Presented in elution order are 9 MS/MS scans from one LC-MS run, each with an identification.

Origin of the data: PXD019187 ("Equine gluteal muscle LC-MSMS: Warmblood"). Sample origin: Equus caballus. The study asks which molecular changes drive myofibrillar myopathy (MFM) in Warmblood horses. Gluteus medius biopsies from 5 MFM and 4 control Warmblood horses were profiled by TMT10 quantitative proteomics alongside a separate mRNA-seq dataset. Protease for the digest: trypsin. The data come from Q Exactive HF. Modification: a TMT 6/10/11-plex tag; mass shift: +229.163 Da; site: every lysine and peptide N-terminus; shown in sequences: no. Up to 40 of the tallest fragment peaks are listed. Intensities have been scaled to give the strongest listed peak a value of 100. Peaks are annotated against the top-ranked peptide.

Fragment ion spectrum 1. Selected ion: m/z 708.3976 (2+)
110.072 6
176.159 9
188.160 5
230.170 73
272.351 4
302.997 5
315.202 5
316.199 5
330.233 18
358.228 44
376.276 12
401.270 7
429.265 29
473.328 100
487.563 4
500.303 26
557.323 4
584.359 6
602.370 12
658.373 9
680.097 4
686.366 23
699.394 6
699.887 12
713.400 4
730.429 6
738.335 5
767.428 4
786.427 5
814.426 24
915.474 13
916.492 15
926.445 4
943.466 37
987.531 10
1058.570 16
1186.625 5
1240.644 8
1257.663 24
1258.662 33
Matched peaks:
230.170 intact tag
330.233 a1
358.228 b1
376.276 y1
401.270 a2
429.265 b2
473.328 y2
500.303 b3
557.323 b4
584.359 y3-H2O
602.370 y3
658.373 a5
686.366 b5
699.394 precursor-H2O++
699.887 precursor-NH3++
713.400 y4-NH3
730.429 y4
786.427 a6
814.426 b6
915.474 a7
916.492 y6
926.445 b7-NH3
943.466 b7
987.531 y7
1058.570 y8
Rank 1: QAAGEQEPK - very high
Modifications: only the fixed ones
Intensity explained: 80%
Protein match: Smoothelin like 1 (SMTNL1, F6R563)
Species: Equus caballus

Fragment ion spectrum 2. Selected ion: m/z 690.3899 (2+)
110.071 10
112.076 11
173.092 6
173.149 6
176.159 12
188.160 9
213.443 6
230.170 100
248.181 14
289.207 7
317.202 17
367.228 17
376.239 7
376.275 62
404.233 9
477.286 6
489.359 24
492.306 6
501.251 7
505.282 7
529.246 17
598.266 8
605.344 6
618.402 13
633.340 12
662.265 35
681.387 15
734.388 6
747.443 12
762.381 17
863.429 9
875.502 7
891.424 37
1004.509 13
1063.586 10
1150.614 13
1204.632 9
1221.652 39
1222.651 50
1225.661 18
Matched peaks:
230.170 intact tag
289.207 a1
317.202 b1
376.239 a2
376.275 y1
404.233 b2
477.286 a3
489.359 y2
505.282 b3
605.344 a4
618.402 y3
633.340 b4
681.387 precursor-H2O++
734.388 a5
747.443 y4
762.381 b5
863.429 a6
875.502 y5
891.424 b6
1004.509 b7
1063.586 y7
Rank 1: SSTQEEIK - very high
Modifications: only the fixed ones
Intensity explained: 58%
Protein match: Cofilin 2 (CFL2, F7CT91)
Species: Equus caballus

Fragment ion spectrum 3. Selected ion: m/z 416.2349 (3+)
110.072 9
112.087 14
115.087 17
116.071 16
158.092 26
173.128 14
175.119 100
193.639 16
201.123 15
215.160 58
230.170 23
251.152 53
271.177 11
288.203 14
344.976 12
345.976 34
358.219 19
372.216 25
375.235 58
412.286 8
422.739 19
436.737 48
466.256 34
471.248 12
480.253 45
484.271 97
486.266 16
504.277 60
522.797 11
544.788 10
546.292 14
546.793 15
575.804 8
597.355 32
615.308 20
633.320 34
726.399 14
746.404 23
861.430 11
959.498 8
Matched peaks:
112.087 Imm-R-NH3
158.092 y1-NH3
173.128 int. SI-CO
175.119 y1
193.639 b1++
201.123 int. SI
230.170 intact tag
251.152 b2++
271.177 y2-NH3
288.203 y2
372.216 b4++
375.235 y3
436.737 b5++
471.248 b6-H2O++
480.253 b6++
484.271 b2-NH3
486.266 y4-H2O
504.277 y4
597.355 b3-NH3
615.308 y5-H2O
633.320 y5
726.399 b4-NH3
746.404 y6
861.430 y7
959.498 b6
Rank 1: RDLEESIR - very high
Modifications: only the fixed ones
Intensity explained: 73%
Protein match: Nebulin (NEB, F6U1P4)
Species: Equus caballus

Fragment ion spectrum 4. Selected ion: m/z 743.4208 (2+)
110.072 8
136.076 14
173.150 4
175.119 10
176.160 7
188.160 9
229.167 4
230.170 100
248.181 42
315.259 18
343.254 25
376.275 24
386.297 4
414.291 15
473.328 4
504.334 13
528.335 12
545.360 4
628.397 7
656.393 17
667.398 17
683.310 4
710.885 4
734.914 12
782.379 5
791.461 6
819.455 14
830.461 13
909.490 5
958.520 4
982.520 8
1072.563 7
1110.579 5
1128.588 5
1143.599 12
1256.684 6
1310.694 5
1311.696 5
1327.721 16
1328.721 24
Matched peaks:
136.076 Imm-Y
230.170 intact tag
315.259 a1
343.254 b1
376.275 y1
386.297 a2
414.291 b2
504.334 y2
528.335 b3
628.397 a4
656.393 b4
667.398 y3
734.914 precursor-NH3++
791.461 a5
819.455 b5
830.461 y4
958.520 y5
982.520 b6
1072.563 y6
1110.579 b7
1143.599 y7
Rank 1: LANQYYQK - very high
Modifications: only the fixed ones
Intensity explained: 67%
Protein match: Eukaryotic elongation factor 2 kinase (EEF2K, F6T489)
Species: Equus caballus

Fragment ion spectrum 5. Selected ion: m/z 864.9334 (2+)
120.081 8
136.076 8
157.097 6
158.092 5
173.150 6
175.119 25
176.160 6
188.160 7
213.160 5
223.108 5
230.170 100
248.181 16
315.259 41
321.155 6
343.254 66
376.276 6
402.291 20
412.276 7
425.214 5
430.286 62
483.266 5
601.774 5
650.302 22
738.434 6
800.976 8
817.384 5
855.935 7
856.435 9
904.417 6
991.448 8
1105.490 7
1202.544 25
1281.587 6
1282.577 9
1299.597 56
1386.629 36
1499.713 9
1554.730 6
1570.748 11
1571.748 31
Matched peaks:
120.081 Imm-F
136.076 Imm-Y
158.092 y1-NH3
175.119 y1
230.170 intact tag
315.259 a1
321.155 y2-NH3
343.254 b1
402.291 a2
412.276 b2-H2O
425.214 y3
430.286 b2
601.774 y11++
650.302 y12++
738.434 b5
817.384 y7
855.935 precursor-H2O++
856.435 precursor-NH3++
904.417 y8
991.448 y9
1105.490 y10
1202.544 y11
1281.587 y12-H2O
1282.577 y12-NH3
1299.597 y12
1386.629 y13
Rank 1: LSPPNSSASSFSYR - very high
Modifications: only the fixed ones
Intensity explained: 82%

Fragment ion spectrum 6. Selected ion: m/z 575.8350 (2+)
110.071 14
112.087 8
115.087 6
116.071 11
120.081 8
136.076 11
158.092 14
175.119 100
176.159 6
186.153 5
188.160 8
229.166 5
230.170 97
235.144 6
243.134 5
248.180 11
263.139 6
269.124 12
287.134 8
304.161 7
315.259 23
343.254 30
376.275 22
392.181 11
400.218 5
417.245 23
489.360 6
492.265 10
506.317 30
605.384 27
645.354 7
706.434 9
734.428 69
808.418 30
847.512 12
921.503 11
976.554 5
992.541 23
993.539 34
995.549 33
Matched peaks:
112.087 Imm-R-NH3
136.076 Imm-Y
158.092 y1-NH3
175.119 y1
230.170 intact tag
235.144 int. YV-CO
243.134 int. EI
263.139 int. YV
287.134 y2-NH3
304.161 y2
315.259 a1
343.254 b1
392.181 int. YVE
400.218 y3-NH3
417.245 y3
506.317 b2
605.384 b3
645.354 y5
706.434 a4
734.428 b4
808.418 y6
847.512 b5
976.554 b6
Rank 1: IYVEIER - very high
Modifications: only the fixed ones
Intensity explained: 71%

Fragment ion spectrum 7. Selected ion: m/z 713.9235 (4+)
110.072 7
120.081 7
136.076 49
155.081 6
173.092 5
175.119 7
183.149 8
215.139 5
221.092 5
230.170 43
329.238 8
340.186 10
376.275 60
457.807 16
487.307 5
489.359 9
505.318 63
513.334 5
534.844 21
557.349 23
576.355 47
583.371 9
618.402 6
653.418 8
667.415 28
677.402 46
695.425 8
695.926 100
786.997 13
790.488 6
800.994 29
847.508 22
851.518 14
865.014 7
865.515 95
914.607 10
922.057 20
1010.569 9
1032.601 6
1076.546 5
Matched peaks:
136.076 Imm-Y
155.081 int. PG
173.092 int. TA
215.139 int. LT
221.092 int. YG
230.170 intact tag
329.238 b1
340.186 int. PLE
376.275 y1
457.807 b4++
487.307 y2-H2O
505.318 y2
534.844 b6++
557.349 b3
576.355 y3
583.371 b7++
667.415 b9++
677.402 y4
695.926 b10++
790.488 y5
800.994 b12++
847.508 y6
865.515 b13++
914.607 b4
922.057 b14++
1010.569 y7
Rank 1: VLDKPGPPAGPLEIYGLTAEK - very high
Modifications: only the fixed ones
Intensity explained: 87%
Protein match: Titin (TTN, A0A5F5PKC5)
Species: Equus caballus

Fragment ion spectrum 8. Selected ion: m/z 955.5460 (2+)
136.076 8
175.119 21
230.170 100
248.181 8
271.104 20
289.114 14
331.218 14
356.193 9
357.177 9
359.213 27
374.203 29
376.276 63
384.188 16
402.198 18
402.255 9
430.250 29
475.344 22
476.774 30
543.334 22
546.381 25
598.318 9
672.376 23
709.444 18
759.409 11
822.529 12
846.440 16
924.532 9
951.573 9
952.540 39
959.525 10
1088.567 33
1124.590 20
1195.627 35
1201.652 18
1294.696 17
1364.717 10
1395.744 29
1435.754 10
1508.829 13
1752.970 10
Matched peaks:
136.076 Imm-Y
230.170 intact tag
331.218 a1
359.213 b1
376.276 y1
402.255 a2
430.250 b2
475.344 y2
543.334 b3
546.381 y3
672.376 b4
709.444 y4
759.409 b5
822.529 y5
846.440 b6
951.573 y6
959.525 b7
1088.567 b8
1201.652 b9
1364.717 b10
1435.754 b11
Rank 1: EALESSLELYAVK - very high
Modifications: only the fixed ones
Intensity explained: 58%
Protein match: Titin (TTN, A0A5F5PKC5)
Species: Equus caballus

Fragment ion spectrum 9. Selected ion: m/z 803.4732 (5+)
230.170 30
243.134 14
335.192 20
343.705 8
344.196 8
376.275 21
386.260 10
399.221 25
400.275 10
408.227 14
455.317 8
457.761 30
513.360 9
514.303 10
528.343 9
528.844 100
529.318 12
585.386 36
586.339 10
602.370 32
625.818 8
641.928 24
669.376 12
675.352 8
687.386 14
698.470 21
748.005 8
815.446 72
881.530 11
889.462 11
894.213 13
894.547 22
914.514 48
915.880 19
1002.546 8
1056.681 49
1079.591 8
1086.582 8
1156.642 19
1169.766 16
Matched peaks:
230.170 intact tag
243.134 int. IE
376.275 y1
400.275 b2
455.317 int. PK
528.844 y5++
529.318 b3
585.386 y6++
586.339 b4
602.370 y3
641.928 y7++
669.376 b5-H2O
687.386 b5
698.470 y8++
748.005 y9++
815.446 b6
889.462 int. PFKGDD
914.514 b7
1056.681 y5
1079.591 b16++
1156.642 b9
1169.766 y6
Rank 1: VAEGTQVIELPFKGDDITM[Oxidation]VLILPKPEK - very high
Modifications: oxidation on M19
Intensity explained: 71%
Protein match: Antithrombin-III (SERPINC1, A0A9L0S3J2)
Species: Equus caballus